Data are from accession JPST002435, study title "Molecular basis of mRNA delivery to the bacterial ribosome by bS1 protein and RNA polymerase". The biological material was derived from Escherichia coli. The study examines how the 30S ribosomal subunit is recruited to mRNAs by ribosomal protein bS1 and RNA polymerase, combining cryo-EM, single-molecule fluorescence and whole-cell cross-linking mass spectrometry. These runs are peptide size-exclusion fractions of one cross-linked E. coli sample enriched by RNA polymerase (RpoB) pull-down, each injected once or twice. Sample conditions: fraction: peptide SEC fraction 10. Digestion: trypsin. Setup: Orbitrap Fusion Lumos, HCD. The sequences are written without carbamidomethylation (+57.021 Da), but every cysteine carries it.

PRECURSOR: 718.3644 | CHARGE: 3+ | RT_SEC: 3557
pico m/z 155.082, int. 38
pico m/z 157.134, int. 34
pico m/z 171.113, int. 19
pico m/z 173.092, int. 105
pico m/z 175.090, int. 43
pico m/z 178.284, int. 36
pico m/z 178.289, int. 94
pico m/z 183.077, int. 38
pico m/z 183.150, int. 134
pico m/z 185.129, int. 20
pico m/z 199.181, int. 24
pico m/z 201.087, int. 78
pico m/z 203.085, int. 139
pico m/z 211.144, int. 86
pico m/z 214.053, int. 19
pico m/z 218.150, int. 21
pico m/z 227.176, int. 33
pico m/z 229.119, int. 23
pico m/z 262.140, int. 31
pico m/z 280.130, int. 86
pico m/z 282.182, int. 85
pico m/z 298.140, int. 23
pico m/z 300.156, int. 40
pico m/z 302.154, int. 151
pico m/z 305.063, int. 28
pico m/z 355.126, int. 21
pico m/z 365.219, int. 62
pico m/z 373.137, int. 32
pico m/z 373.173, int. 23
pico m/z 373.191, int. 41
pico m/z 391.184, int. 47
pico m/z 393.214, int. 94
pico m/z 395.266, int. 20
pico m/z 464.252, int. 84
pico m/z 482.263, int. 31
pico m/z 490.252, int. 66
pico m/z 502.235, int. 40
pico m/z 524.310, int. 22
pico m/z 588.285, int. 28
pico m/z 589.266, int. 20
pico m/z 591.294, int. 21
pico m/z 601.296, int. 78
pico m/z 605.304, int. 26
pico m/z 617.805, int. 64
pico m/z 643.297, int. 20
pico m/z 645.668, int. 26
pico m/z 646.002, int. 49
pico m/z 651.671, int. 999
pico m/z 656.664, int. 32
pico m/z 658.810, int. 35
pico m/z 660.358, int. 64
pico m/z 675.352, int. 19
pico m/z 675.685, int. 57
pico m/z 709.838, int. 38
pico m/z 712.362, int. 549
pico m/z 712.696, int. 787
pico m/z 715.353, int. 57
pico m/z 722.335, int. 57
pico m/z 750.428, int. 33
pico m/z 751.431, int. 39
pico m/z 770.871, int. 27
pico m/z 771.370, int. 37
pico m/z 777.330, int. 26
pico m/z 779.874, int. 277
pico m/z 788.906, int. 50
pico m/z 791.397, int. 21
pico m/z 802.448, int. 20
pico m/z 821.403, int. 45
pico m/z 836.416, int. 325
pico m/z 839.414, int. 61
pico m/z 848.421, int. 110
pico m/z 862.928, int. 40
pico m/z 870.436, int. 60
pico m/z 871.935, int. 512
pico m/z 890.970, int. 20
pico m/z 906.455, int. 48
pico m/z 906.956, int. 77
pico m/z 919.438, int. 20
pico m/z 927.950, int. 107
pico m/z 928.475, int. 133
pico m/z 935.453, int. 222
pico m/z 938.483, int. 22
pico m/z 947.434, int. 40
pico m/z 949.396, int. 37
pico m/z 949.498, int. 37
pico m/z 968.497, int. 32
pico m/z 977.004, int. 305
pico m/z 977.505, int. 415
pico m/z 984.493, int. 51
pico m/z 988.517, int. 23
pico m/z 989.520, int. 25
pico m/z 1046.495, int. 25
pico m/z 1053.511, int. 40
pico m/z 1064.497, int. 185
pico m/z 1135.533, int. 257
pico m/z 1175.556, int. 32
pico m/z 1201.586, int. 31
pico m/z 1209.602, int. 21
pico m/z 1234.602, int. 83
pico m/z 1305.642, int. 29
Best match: EAPLAIELDHDKVMNMQAK [99%]
PTMs: none | Chemical formula: C92H153N25O30S2 | Theoretical neutral mass: 2152.0657 Da | Precursor mass error: +2.6 ppm | Share of listed intensity explained: 64% | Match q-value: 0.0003 | Protein match: Large ribosomal subunit protein bL25 (rplY, P68919) | Position in protein: 35-53 | Protein's organism: Escherichia coli | Neutral mass: 2152.071 Da
Assigned peaks: 157.134 (int. LA-CO) | 173.092 (a2) | 183.077 (b2-H2O) | 183.150 (int. PL-CO) | 185.129 (int. LA) | 201.087 (b2) | 211.144 (int. PL) | 218.150 (y2) | 229.119 (int. LD) | 280.130 (b3-H2O) | 282.182 (int. APL) | 298.140 (b3) | 393.214 (b4-H2O) | 395.266 (int. PLAI) | 464.252 (b5-H2O) | 482.263 (b5) | 524.310 (int. PLAIE) | 591.294 (y5) | 601.296 (y10^2+) | 651.671 (y17^3+) | 658.810 (y11^2+) | 675.352 (y18^3+) | 712.362 (prec-H2O^3+) | 712.696 (prec-NH3^3+) | 715.353 (y12^2+) | 722.335 (y6) | 770.871 (y13-H2O^2+) | 771.370 (y13-H2O^2+ isotope) | 779.874 (y13^2+) | 821.403 (y7) | 836.416 (y14^2+) | 862.928 (y15-H2O^2+) | 871.935 (y15^2+) | 928.475 (y16^2+) | 949.498 (y8) | 968.497 (y17-NH3^2+) | 977.004 (y17^2+) | 977.505 (y17^2+ isotope) | 1201.586 (y10)